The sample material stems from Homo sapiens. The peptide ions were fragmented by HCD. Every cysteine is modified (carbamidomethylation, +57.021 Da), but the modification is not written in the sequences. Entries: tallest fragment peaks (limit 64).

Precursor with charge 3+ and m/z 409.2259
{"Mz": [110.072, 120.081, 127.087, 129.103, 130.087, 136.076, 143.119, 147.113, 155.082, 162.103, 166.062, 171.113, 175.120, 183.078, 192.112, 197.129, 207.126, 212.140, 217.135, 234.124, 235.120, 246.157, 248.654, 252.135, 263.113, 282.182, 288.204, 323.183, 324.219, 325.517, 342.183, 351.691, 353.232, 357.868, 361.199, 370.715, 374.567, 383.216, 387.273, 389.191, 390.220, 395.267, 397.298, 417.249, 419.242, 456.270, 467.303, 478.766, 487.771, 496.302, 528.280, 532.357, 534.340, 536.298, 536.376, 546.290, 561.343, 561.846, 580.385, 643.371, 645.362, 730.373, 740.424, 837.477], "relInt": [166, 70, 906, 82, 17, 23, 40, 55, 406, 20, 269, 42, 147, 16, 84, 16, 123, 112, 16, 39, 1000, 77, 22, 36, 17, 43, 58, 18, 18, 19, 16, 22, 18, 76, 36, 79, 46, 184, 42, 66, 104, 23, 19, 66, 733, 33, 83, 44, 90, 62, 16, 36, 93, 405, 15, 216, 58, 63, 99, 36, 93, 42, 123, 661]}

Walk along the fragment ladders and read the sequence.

Converting the precursor at m/z 409.2259 (3+) to neutral mass gives 1224.656 Da.

Starting from water plus a proton (19.018), the y series reads from the C-terminus:
y1 175.120: +156.102 = R
y2 246.157: +71.037 = A
y3 383.216: +137.059 = H
y4 496.302: +113.086 = L/I
y5 643.371: +147.069 = F
y6 740.424: +97.053 = P
y7 837.477: +97.053 = P
The gap from the last y ion to the whole peptide (MH+) is 388.19, which corresponds to unidentified residues

Reading from the N-terminal end, the b series starts at a proton (1.007):
b2 155.082: +154.075 = a mass that would fit G + P
b3 252.135: +97.053 = P
b4 389.191: +137.056 = H
b 730.373: +341.182 = unidentified residues

Reading, N- to C-terminus: [154.075 Da]PHPPFLHAR (unresolved stretches are given as masses). L stands for leucine or isoleucine, which have the same mass.

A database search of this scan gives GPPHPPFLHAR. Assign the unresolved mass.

- GP: calculated 154.074, observed 154.075
Whole peptide: calculated 1224.652 Da, measured 1224.656.

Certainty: near certain, 99%
Fragment matches: [(110.072, "imm(H)"), (120.081, "imm(F)"), (127.087, "a2"), (155.082, "b2"), (175.120, "y1"), (192.112, "y3^2"), (207.126, "PH-CO internal"), (234.124, "b3-H2O"), (235.120, "PH internal"), (246.157, "y2"), (248.654, "y4^2"), (252.135, "b3"), (325.517, "y8^3"), (342.183, "PPF internal"), (357.868, "y9^3"), (361.199, "a4"), (370.715, "y6^2"), (383.216, "y3"), (389.191, "b4"), (390.220, "y10^3"), (419.242, "y7^2"), (487.771, "y8^2"), (496.302, "y4"), (536.298, "y9^2"), (643.371, "y5"), (730.373, "b7"), (740.424, "y6"), (837.477, "y7")]